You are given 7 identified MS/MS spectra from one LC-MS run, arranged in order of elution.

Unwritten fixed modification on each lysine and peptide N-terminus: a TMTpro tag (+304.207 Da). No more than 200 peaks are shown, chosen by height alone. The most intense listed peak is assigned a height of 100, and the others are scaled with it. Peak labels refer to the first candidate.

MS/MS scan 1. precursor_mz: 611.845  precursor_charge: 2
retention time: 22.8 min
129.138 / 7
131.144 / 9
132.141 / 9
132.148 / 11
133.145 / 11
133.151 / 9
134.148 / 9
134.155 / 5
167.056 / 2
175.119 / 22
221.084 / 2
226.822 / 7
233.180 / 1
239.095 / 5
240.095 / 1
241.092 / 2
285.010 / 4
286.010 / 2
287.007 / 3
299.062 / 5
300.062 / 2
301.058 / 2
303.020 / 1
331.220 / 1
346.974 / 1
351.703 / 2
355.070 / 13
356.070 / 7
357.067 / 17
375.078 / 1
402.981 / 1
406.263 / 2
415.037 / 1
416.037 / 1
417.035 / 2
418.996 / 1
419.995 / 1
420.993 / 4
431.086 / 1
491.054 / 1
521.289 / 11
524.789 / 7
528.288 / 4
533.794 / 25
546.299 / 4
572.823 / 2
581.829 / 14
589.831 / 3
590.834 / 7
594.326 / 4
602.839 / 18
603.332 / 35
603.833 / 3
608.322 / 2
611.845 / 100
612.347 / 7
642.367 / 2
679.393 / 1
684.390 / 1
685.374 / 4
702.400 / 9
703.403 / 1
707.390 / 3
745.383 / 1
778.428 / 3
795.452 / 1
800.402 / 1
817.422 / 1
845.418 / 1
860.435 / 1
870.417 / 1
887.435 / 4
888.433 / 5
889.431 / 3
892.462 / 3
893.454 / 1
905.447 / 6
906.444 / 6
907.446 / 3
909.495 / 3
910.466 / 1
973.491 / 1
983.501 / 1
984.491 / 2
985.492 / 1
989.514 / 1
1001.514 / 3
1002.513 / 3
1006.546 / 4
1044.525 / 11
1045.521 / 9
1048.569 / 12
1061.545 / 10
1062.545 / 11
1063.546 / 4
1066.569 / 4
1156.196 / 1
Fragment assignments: 175.119 y1 +R, 331.220 y2 +R, 702.400 y6, 351.703 y6^2+, 817.422 y7 +D, 406.263 b1 +T, 521.289 b2 +D, 608.322 b3 +S, 707.390 b4 +V, 778.428 b5 +A, 892.462 b6 +N, 1048.569 b7 +R, 524.789 b7^2+, 684.390 y6-18, 685.374 y6-17, 800.402 y7-17, 679.393 a4, 602.839 p-18^2+, 603.332 p-17^2+, 611.845 p^2+, 129.138 reporter, 131.144 reporter, 132.141 reporter, 132.148 reporter, 133.145 reporter, 133.151 reporter, 134.148 reporter, 134.155 reporter, 603.833 p-17^2+ iso1, 612.347 p^2+ iso1, 703.403 y6 iso1
Match: TDSVANRR
Est. probability: 99%
Modified residues: only the fixed ones; Elemental formula: C43[13C]7H88N16[15N]2O17; Share of listed intensity explained: 56%

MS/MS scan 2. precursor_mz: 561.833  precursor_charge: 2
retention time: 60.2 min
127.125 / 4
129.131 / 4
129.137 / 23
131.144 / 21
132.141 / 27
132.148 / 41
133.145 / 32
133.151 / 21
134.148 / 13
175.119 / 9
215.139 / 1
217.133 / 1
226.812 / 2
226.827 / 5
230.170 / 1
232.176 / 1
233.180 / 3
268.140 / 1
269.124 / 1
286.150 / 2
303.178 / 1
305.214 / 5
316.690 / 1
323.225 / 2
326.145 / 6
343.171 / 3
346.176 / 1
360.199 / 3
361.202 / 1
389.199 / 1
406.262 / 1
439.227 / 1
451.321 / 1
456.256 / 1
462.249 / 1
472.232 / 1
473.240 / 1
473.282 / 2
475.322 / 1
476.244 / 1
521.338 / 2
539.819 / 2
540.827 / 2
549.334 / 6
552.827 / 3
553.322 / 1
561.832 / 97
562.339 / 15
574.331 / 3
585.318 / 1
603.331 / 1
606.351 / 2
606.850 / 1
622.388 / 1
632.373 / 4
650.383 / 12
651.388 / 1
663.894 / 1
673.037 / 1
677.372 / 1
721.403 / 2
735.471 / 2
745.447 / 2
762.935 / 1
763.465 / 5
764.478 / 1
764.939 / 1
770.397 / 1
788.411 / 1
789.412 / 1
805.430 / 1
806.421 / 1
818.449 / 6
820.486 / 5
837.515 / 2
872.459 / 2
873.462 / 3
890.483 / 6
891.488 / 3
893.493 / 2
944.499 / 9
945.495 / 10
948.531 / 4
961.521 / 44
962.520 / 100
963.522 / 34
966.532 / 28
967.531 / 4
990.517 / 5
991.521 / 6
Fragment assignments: 175.119 y1 +R, 303.178 y2 +Q, 360.199 y3 +G, 473.282 y4 +L, 574.331 y5 +T, 721.403 y6 +F, 549.334 b2 +PF, 650.383 b3 +T, 763.465 b4 +L, 820.486 b5 +G, 286.150 y2-17, 343.171 y3-17, 456.256 y4-17, 632.373 b3-18, 521.338 a2, 622.388 a3, 735.471 a4, 552.827 p-18^2+, 561.832 p^2+, 305.214 cleaved tag, 127.125 reporter, 129.131 reporter, 129.137 reporter, 131.144 reporter, 132.141 reporter, 132.148 reporter, 133.145 reporter, 133.151 reporter, 134.148 reporter, 361.202 y3 iso1, 562.339 p^2+ iso1, 651.388 b3 iso1
Match: PFTLGQR
Est. probability: 99%
Modified residues: only the fixed ones; Elemental formula: C45[13C]7H84N12[15N]2O13; Share of listed intensity explained: 54%

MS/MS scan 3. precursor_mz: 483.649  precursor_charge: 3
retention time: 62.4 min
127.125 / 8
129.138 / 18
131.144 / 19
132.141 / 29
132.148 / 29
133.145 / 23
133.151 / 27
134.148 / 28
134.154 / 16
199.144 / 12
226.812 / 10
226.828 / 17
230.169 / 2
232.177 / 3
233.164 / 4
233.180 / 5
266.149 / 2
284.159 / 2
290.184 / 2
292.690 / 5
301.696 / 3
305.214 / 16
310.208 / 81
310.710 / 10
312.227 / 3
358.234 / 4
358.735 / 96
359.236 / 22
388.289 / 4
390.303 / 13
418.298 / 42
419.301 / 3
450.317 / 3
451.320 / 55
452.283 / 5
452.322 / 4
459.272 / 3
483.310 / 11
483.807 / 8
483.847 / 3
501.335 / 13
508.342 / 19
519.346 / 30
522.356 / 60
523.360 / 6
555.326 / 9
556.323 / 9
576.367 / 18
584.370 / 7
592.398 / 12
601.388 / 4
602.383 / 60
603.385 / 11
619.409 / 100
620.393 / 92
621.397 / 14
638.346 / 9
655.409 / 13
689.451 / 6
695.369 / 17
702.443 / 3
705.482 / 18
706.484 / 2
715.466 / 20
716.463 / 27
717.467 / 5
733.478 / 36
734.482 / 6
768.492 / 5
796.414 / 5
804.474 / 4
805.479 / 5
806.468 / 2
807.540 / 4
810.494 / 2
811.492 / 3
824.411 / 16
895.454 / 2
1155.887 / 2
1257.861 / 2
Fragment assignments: 451.320 y1 +K, 522.356 y2 +A, 619.409 y3 +P, 310.208 y3^2+, 716.463 y4 +P, 358.735 y4^2+, 418.298 b1 +I, 519.346 b2 +T, 620.393 b3 +T, 733.478 b4 +L, 301.696 y3-17^2+, 501.335 b2-18, 602.383 b3-18, 715.466 b4-18, 390.303 a1, 592.398 a3, 705.482 a4, 266.149 PPA internal, 305.214 cleaved tag, 127.125 reporter, 129.138 reporter, 131.144 reporter, 132.141 reporter, 132.148 reporter, 133.145 reporter, 133.151 reporter, 134.148 reporter, 134.154 reporter, 310.710 y3^2+ iso1, 359.236 y4^2+ iso1, 419.301 b1 iso1, 452.322 y1 iso1, 523.360 y2 iso1, 603.385 b3-18 iso1, 621.397 b3 iso1, 706.484 a4 iso1, 717.467 y4 iso1, 734.482 b4 iso1
Match: ITTLPPAK
Est. probability: 99%
Modified residues: only the fixed ones; Elemental formula: C55[13C]14H119N11[15N]4O17; Share of listed intensity explained: 80%

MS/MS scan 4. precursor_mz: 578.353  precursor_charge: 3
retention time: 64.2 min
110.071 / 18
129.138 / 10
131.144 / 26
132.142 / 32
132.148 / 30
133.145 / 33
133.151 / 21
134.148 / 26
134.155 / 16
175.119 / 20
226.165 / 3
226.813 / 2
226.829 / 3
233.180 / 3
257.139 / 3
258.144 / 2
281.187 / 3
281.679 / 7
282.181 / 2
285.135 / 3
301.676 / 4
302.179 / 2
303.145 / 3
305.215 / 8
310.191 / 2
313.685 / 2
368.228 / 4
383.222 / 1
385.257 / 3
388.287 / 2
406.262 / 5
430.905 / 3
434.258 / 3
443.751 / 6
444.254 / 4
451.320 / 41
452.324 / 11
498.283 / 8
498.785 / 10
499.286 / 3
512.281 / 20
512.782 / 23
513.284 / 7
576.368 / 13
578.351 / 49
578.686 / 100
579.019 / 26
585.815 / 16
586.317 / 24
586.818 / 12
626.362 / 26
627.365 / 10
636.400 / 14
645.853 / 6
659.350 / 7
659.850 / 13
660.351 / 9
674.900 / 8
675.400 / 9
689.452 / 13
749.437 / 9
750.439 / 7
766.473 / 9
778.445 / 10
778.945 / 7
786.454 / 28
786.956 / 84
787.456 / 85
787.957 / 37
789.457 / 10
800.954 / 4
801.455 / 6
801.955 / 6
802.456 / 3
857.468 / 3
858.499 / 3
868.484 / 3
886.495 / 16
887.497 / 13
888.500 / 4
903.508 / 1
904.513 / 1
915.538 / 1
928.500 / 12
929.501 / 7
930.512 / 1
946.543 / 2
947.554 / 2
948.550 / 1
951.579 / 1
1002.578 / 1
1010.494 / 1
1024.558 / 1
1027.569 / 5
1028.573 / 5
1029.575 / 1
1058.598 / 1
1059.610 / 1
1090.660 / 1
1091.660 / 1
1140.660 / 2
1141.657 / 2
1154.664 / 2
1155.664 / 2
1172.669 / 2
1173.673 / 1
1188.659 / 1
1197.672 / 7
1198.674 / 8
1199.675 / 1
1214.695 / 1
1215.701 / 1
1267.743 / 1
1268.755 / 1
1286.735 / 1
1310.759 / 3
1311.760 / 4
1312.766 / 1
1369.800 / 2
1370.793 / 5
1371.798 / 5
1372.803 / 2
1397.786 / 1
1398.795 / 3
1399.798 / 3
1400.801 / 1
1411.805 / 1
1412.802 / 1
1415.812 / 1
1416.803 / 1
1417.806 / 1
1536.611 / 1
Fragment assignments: 175.119 y1 +R, 385.257 y3 +PL, 626.362 y6 +PGS, 313.685 y6^2+, 1214.695 y11, 406.262 b1 +T, 576.368 b3 +IG, 689.452 b4 +L, 951.579 b6 +VY, 674.900 b10^2+, 368.228 y3-17, 512.281 y5-17, 383.222 y7-17^2+, 928.500 y8-17, 1027.569 y9-17, 1140.660 y10-17, 1197.672 y11-17, 1310.759 y12-17, 1090.660 b7-17, 578.351 p^3+, 305.215 cleaved tag, 129.138 reporter, 131.144 reporter, 132.142 reporter, 132.148 reporter, 133.145 reporter, 133.151 reporter, 134.148 reporter, 134.155 reporter, 513.284 y5-17 iso1, 578.686 p^3+ iso1, 579.019 p^3+ iso2, 627.365 y6 iso1, 675.400 b10^2+ iso1, 929.501 y8-17 iso1, 930.512 y8-17 iso2, 1028.573 y9-17 iso1, 1029.575 y9-17 iso2, 1091.660 b7-17 iso1, 1141.657 y10-17 iso1, 1198.674 y11-17 iso1, 1199.675 y11-17 iso2, 1215.701 y11 iso1, 1311.760 y12-17 iso1, 1312.766 y12-17 iso2
Match: TIGLVYRPGSPLR
Est. probability: 99%
Modified residues: only the fixed ones; Elemental formula: C73[13C]7H134N20[15N]2O20; Share of listed intensity explained: 46%
Probable co-eluting peptide: ETITHHFFVSGIGQK, charge 4, m/z 578.08; its peaks: 451.320 y1, 636.400 y3, 749.437 b4, 886.495 b5, 1286.735 y9

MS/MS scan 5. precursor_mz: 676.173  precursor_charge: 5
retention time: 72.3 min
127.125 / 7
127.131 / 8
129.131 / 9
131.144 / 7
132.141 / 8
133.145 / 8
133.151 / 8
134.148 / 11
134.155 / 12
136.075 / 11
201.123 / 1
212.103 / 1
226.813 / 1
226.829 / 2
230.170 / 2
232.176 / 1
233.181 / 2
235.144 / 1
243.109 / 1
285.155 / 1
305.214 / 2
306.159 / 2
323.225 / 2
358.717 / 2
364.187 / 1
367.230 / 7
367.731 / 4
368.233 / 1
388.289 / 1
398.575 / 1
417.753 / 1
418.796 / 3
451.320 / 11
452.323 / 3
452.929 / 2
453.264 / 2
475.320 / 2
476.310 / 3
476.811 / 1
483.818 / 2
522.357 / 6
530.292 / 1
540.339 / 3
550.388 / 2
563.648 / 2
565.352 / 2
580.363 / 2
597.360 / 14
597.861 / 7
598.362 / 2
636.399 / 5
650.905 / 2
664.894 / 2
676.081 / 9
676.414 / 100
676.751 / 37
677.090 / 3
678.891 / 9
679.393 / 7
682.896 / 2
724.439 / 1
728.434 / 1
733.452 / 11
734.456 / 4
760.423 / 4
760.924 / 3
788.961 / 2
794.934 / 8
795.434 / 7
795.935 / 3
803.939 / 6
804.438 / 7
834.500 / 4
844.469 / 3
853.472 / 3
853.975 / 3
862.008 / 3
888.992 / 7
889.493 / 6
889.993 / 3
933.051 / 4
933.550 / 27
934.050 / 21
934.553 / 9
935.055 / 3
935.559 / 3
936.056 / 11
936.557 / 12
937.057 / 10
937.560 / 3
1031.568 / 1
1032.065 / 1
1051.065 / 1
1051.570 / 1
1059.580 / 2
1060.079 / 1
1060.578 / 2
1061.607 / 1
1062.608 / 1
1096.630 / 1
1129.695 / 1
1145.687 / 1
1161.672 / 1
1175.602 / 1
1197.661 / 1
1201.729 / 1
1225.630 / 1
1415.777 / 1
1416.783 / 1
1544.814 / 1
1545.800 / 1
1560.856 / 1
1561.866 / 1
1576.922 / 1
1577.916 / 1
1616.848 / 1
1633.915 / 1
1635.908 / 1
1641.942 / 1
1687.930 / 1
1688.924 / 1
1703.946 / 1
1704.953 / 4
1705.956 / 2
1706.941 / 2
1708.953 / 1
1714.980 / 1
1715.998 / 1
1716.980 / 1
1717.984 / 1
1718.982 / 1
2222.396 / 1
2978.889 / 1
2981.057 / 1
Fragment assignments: 451.320 y1 +K, 522.357 y2 +A, 636.399 y3 +N, 733.452 y4 +P, 367.230 y4^2+, 834.500 y5 +T, 417.753 y5^2+, 1096.630 y7 +YV, 418.796 b2^2+ +VK, 476.310 b3^2+ +D, 540.339 b4^2+ +Q, 597.360 b5^2+ +N, 678.891 b6^2+ +Y, 760.423 b7^2+ +Y, 803.939 b8^2+ +S, 853.472 b9^2+ +V, 888.992 b10^2+ +A, 1059.580 b14^2+, 358.717 y4-17^2+, 794.934 b8-18^2+, 1687.930 b9-18, 1688.924 b9-17, 844.469 b9-18^2+, 1051.065 b14-17^2+, 201.123 VT internal, 212.103 PN internal, 243.109 QN internal, 285.155 AVN internal, 364.187 YVT internal, 136.075 imm Y, 305.214 cleaved tag, 127.125 reporter, 127.131 reporter, 129.131 reporter, 131.144 reporter, 132.141 reporter, 133.145 reporter, 133.151 reporter, 134.148 reporter, 134.155 reporter, 367.731 y4^2+ iso1, 368.233 y4^2+ iso2, 452.323 y1 iso1, 476.811 b3^2+ iso1, 597.861 b5^2+ iso1, 598.362 b5^2+ iso2, 679.393 b6^2+ iso1, 734.456 y4 iso1, 760.924 b7^2+ iso1, 795.434 b8-18^2+ iso1, 795.935 b8-18^2+ iso2, 804.438 b8^2+ iso1, 853.975 b9^2+ iso1, 889.493 b10^2+ iso1, 889.993 b10^2+ iso2, 1051.570 b14-17^2+ iso1, 1060.079 b14^2+ iso1, 1060.578 b14^2+ iso2
Match: VKDQNYYSVAVNAGYYVTPNAK
Est. probability: 99%
Modified residues: only the fixed ones; Elemental formula: C136[13C]21H241N31[15N]6O44; Share of listed intensity explained: 46%

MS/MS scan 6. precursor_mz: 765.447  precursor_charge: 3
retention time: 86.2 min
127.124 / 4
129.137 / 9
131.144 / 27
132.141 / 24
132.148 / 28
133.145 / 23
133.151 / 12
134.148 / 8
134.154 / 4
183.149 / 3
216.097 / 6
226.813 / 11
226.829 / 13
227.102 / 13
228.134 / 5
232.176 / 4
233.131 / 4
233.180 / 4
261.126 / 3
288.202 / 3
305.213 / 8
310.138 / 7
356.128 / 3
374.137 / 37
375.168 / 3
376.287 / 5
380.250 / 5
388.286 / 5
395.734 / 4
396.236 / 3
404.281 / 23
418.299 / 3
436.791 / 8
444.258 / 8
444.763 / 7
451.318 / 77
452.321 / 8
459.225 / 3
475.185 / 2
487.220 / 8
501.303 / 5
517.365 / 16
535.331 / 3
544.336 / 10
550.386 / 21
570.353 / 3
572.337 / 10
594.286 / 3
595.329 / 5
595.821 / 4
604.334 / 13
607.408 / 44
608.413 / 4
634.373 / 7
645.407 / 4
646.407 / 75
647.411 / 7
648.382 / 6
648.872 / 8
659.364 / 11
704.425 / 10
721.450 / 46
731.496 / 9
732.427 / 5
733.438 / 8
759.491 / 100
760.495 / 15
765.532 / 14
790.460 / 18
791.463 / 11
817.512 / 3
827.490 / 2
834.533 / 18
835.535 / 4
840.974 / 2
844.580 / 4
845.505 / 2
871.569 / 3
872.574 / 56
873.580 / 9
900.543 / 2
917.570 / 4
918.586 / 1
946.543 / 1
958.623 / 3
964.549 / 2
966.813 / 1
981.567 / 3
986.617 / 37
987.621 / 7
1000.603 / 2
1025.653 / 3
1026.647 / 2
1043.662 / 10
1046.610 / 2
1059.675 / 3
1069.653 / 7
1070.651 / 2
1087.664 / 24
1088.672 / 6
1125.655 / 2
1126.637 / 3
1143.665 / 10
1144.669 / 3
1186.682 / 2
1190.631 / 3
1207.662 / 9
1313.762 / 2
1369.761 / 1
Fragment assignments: 451.318 y1 +K, 550.386 y2 +V, 607.408 y3 +G, 721.450 y4 +N, 834.533 y5 +L, 981.567 y6 +M[Oxidation], 1207.662 y8 +PE, 604.334 y8^2+, 404.281 b1 +V, 517.365 b2 +L, 646.407 b3 +E, 759.491 b4 +L, 872.574 b5 +I, 986.617 b6 +N, 1087.664 b7 +T, 1313.762 b9 +PE, 704.425 y4-17, 817.512 y5-17, 917.570 y6-64, 964.549 y6-17, 1046.610 y7-64, 1143.665 y8-64, 1190.631 y8-17, 572.337 y8-64^2+, 595.329 y8-18^2+, 595.821 y8-17^2+, 1069.653 b7-18, 376.287 a1, 731.496 a4, 844.580 a5, 958.623 a6, 1059.675 a7, 216.097 NT internal, 227.102 PE internal, 228.134 IN internal, 233.131 M[Oxidation]L-28 internal, 261.126 M[Oxidation]L internal, 356.128 PEM[Oxidation]-18 internal, 374.137 PEM[Oxidation] internal, 375.168 M[Oxidation]LN internal, 475.185 TPEM[Oxidation] internal, 487.220 PEM[Oxidation]L internal, 305.213 cleaved tag, 127.124 reporter, 129.137 reporter, 131.144 reporter, 132.141 reporter, 132.148 reporter, 133.145 reporter, 133.151 reporter, 134.148 reporter, 134.154 reporter, 452.321 y1 iso1, 608.413 y3 iso1, 647.411 b3 iso1, 760.495 b4 iso1, 835.535 y5 iso1, 873.580 b5 iso1, 987.621 b6 iso1, 1070.651 b7-18 iso1, 1088.672 b7 iso1, 1144.669 y8-64 iso1
Match: VLELINTPEM[Oxidation]LNGVK
Est. probability: 99%
Modified residues: oxidation on M10; Elemental formula: C90[13C]14H178N20[15N]4O30S; Share of listed intensity explained: 79%

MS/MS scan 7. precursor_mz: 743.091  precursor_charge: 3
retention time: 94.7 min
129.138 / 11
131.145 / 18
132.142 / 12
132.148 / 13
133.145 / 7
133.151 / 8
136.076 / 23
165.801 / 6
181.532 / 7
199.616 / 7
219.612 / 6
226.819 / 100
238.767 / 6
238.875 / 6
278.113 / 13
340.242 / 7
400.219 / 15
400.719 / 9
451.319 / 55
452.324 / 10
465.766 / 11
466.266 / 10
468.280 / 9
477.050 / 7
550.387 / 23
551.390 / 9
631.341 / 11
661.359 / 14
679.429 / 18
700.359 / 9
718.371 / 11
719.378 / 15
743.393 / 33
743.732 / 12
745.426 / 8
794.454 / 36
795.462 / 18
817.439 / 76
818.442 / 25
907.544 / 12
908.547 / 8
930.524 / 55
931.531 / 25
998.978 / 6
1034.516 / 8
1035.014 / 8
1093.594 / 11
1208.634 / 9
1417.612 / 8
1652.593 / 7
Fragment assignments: 451.319 y1 +K, 550.387 y2 +V, 679.429 y3 +E, 794.454 y4 +D, 907.544 y5 +I, 468.280 b1 +Y, 631.341 b2 +Y, 718.371 b3 +S, 817.439 b4 +V, 930.524 b5 +I, 1093.594 b6 +Y, 700.359 b3-18, 278.113 YN internal, 136.076 imm Y, 129.138 reporter, 131.145 reporter, 132.142 reporter, 132.148 reporter, 133.145 reporter, 133.151 reporter, 452.324 y1 iso1, 551.390 y2 iso1, 795.462 y4 iso1, 818.442 b4 iso1, 908.547 y5 iso1, 931.531 b5 iso1
Match: YYSVIYNLIDEVK
Est. probability: 99%
Modified residues: only the fixed ones; Elemental formula: C93[13C]14H165N17[15N]4O29; Share of listed intensity explained: 62%

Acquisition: Proteins were subjected to digestion with trypsin. The instrument was Orbitrap Fusion Lumos.